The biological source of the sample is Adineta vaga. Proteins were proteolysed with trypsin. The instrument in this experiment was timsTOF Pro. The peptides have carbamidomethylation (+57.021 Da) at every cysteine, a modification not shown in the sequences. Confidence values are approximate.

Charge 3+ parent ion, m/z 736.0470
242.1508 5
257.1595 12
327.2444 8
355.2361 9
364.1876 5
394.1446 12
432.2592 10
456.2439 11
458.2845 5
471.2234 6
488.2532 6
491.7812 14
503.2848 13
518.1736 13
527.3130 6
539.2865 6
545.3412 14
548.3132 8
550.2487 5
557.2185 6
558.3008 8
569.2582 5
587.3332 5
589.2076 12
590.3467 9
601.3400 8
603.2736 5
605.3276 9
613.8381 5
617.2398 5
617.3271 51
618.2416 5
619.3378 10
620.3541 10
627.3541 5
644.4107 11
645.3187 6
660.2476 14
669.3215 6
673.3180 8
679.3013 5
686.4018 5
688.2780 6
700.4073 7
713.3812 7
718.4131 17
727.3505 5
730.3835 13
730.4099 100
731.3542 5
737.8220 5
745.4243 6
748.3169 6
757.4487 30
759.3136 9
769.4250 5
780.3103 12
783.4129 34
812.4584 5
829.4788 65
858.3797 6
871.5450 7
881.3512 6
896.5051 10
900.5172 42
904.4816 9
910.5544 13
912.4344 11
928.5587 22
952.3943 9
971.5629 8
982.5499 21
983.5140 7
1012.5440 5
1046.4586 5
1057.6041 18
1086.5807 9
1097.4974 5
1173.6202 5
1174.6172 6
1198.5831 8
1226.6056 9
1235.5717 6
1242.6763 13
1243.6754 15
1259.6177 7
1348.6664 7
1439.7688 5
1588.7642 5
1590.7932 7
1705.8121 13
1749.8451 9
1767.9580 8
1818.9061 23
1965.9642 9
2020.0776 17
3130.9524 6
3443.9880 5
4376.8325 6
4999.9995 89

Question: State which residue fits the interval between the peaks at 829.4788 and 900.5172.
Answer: The spacing comes out at 71.0384. That corresponds to alanine (A), residue mass 71.0371.

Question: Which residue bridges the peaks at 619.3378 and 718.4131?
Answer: Measured gap 99.0753 versus residue mass 99.0684: a match to valine (V).

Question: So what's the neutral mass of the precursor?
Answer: The neutral mass is 2205.119 Da, from (m/z − 1.00728) × 3.

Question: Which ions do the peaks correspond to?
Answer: 503.2848 (y_4+); 617.3271 (y_5+); 730.4099 (y_6+); 829.4788 (y_7+); 900.5172 (y_8+); 971.5629 (y_9+); 1086.5807 (y_10+); 1173.6202 (y_11+); 242.1508 (b_3+); 355.2361 (b_4+); 619.3378 (b_6+); 718.4131 (b_7+); 904.4816 (b_9+); 1235.5717 (b_12+); 257.1595 (y_2-H2O+); 713.3812 (y_6-NH3+); 812.4584 (y_7-NH3+); 601.3400 (b_6-H2O+); 700.4073 (b_7-H2O+); 364.1876 (internal-TYV); 456.2439 (internal-VLNE); 471.2234 (internal-NEVQ); 1174.6172 (y_11+ isotope)

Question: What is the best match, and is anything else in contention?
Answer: GLAITYVADESDAAVLNEVQK
Confidence: very strong, 99%
Not ruled out: none

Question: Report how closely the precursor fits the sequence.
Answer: Error +1.2 ppm vs. calculated m/z 736.0461.

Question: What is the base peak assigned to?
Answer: Peak m/z 730.4099 -> y_6+: the last 6 residues (LNEVQK), charge 1+.

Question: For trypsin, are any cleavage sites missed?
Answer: Zero missed sites.

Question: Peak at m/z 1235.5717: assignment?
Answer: m/z 1235.5717: b_12+, the first 12 residues (GLAITYVADESD), charge 1+.